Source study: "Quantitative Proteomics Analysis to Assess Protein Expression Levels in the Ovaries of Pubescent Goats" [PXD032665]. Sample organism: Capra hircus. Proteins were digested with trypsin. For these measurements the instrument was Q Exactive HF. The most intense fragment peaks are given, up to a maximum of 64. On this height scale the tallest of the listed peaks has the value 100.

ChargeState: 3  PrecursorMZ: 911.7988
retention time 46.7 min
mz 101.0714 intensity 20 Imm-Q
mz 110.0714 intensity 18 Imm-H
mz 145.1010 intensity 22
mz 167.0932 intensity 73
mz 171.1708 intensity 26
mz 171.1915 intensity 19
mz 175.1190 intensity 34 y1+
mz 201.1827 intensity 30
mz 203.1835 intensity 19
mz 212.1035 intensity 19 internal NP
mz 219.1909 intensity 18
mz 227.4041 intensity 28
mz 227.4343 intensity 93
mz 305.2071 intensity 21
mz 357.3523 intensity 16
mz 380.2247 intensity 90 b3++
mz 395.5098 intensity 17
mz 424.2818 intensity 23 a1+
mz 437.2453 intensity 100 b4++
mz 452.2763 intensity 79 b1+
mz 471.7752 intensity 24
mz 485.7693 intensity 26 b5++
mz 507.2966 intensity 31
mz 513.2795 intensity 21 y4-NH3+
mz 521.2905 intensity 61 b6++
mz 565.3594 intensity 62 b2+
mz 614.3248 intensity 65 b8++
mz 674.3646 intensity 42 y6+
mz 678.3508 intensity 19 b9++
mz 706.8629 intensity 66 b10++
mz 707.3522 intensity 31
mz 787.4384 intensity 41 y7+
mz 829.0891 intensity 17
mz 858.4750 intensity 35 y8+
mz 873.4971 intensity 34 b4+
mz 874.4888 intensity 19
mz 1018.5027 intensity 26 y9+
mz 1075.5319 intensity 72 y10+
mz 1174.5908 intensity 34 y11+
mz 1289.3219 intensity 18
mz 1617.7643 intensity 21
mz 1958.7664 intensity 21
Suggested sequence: [+304.2054]-FLH[+57.0215]NPAADQGFVGC[+57.0215]ALGSNIQR
Match confidence: 0.90
Mods: an iTRAQ 8-plex tag on the N-terminus, carbamidomethylation on H3 and carbamidomethylation on C14
Elemental formula: C112[13C]7H185N36[15N]O35S
Backbone bonds with an ion: 16 of 21
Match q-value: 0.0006
Observed mass: 2732.375 Da
Order not shown by the fragments: A7-D8, G17-Q21